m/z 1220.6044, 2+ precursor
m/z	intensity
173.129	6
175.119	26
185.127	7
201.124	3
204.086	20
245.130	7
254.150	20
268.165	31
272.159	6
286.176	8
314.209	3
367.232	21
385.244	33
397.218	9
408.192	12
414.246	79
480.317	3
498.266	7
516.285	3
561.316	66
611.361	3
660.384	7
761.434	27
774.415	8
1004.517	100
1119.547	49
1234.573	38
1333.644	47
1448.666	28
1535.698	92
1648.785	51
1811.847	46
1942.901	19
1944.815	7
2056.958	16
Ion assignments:
175.12 y1 +R
414.25 y4 +PAA
561.32 y5 +F
660.38 y6 +V
761.43 y7 +T
1004.52 y10 +GGE
1119.55 y11 +D
1234.57 y12 +D
1333.64 y13 +V
1448.67 y14 +D
1535.70 y15 +S
1648.79 y16 +L
1811.85 y17 +Y
1942.90 y18 +M
185.13 b2 +IA
286.18 b3 +T
385.24 b4 +V
397.22 y4-NH3
268.17 b3-H2O
367.23 b4-H2O
480.32 b5-H2O
611.36 b6-H2O
173.13 internal-TV-CO
201.12 internal-TV
245.13 internal-LM
254.15 internal-ATV-H2O
272.16 internal-ATV
314.21 internal-TVL
Assignment: IATVLMYLSDVDDGGETVFPAAR (confidence 0.99)
PTMs: none
Elemental formula: C108H170N26O36S
Calculated mass: 2439.1992 Da
Cleavages seen: 17 of 22
From protein: Prolyl 4-hydroxylase 5 (P4H5, Q24JN5)
Residues: 198-220
Precursor neutral mass: 2439.194 Da

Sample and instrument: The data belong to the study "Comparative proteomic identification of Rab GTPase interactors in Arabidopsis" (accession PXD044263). Biological source: Arabidopsis thaliana. The sample: strain: Col-0; material: roots; treatment: naphthyl acetic acid; dose: 5 µM; time: 3 days after treatment (17 days growth); medium: 0.3x Murashige and Skoog, 1% sucrose, liquid; extract: anti-GFP co-immunoprecipitation of crosslinked microsomes. Digestion enzyme: trypsin. Which instrument? Q Exactive.